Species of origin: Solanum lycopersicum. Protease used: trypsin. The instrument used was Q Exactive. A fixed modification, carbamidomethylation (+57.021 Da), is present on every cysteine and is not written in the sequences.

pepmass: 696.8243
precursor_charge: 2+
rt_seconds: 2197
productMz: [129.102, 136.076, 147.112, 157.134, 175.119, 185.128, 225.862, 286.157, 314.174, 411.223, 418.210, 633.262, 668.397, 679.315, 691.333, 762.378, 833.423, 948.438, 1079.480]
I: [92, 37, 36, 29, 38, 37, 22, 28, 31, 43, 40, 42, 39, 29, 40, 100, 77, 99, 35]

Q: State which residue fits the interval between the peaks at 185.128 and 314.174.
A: For a gap of 129.046, the match is glutamate (E), with residue mass 129.043.

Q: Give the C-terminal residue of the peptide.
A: Arginine (R).

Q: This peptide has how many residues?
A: 14 residues.

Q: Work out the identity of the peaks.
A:
- 175.119: y1 +R
- 691.333: y7
- 762.378: y8 +A
- 833.423: y9 +A
- 948.438: y10 +D
- 1079.480: y11 +M
- 185.128: b2 +IA
- 314.174: b3 +E
- 157.134: a2

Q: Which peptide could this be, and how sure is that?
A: IAEMDAASTGEAAR (0.99)

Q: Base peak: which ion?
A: Peak at m/z 762.378, assigned y8: the last 8 residues (ASTGEAAR), charge 1+.